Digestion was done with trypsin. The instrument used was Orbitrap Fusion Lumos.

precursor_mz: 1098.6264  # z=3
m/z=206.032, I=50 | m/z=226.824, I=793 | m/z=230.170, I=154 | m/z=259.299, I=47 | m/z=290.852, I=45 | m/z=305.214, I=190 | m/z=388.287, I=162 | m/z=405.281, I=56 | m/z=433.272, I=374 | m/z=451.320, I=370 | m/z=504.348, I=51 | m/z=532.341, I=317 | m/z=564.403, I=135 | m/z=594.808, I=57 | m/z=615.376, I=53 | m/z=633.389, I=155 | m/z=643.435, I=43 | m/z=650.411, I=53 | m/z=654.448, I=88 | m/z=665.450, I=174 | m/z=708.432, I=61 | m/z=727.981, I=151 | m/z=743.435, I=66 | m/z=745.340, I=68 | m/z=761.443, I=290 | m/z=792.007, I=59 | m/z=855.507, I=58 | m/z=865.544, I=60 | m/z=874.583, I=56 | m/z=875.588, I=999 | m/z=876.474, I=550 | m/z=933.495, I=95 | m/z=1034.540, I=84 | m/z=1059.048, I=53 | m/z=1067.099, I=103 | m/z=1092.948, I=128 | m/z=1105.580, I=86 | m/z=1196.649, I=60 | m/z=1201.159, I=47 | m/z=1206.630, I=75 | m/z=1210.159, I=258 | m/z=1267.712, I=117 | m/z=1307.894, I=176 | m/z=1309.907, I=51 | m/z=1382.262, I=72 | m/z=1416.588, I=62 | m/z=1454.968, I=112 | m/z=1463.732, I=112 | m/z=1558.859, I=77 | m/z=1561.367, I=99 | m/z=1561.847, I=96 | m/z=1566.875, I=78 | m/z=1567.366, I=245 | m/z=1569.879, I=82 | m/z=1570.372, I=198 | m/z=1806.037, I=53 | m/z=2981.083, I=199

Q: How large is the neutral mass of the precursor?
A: The value is 3292.857 Da, the product of (m/z − 1.00728) and 3.

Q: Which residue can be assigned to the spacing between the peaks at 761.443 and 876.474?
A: Spacing 115.031 -> asparagine (N) with deamidation, residue mass 115.027.

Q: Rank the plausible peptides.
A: [+304.2071]-QVTQN[+0.9840]GTATQETFQFK[+304.2071]PLTLK[+304.2071]
Match confidence: 0.99

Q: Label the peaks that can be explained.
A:
451.320	y1
564.403	y2
665.450	y3
875.588	y5
1307.894	y6
654.448	y6(2+)
1454.968	y7
727.981	y7(2+)
792.007	y8(2+)
865.544	y9(2+)
433.272	b1
532.341	b2
633.389	b3
761.443	b4
876.474	b5
933.495	b6
1034.540	b7
1105.580	b8
1206.630	b9
1463.732	b11
615.376	b3-H2O
743.435	b4-H2O
405.281	a1
504.348	a2
1092.948	precursor-NH3(3+)
708.432	internal-QFK[+304.2071]
855.507	internal-FQFK[+304.2071]
305.214	cleaved tag